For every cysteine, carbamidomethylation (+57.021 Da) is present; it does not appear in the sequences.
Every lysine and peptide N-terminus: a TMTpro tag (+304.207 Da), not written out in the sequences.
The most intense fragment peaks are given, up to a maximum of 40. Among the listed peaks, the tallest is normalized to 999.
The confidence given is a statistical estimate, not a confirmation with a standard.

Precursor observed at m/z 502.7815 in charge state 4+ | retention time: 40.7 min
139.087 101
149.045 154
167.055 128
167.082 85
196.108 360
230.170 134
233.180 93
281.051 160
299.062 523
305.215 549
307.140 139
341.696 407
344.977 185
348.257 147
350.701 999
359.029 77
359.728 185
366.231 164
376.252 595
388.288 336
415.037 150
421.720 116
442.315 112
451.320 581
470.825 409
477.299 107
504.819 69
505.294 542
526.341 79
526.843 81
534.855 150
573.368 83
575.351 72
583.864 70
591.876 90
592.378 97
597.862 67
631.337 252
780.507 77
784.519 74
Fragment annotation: {"y(1)": 451.320, "y(2)++": 442.315, "y(3)++": 470.825, "y(4)++": 534.855, "y(5)++": 591.876, "b(1)": 376.252, "b(2)": 505.294, "y(4)-NH3++": 526.341, "b(4)-H3PO4": 631.337, "a(1)": 348.257, "a(2)": 477.299, "intact tag": 305.215, "y(4)-NH3++ isotope": 526.843, "y(5)++ isotope": 592.378}
Potential peptides:
- AEGS[+79.9663]PNQGKK (0.99)
Elemental formula: C65[13C]21H146N17[15N]6O28P
Theoretical neutral mass: 2007.0972 Da
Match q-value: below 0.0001
Source protein: Ribosome-binding protein 1 (RRBP1, Q9P2E9)
Position in protein: 580-589
Species: Homo sapiens
Precursor neutral mass: 2007.097 Da

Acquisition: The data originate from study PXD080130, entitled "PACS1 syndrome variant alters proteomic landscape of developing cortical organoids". The origin of the sample is Homo sapiens. Experimental condition: material: cortical organoids. The sample was digested using trypsin. The instrument was Orbitrap Fusion Lumos, and the fragmentation method was HCD.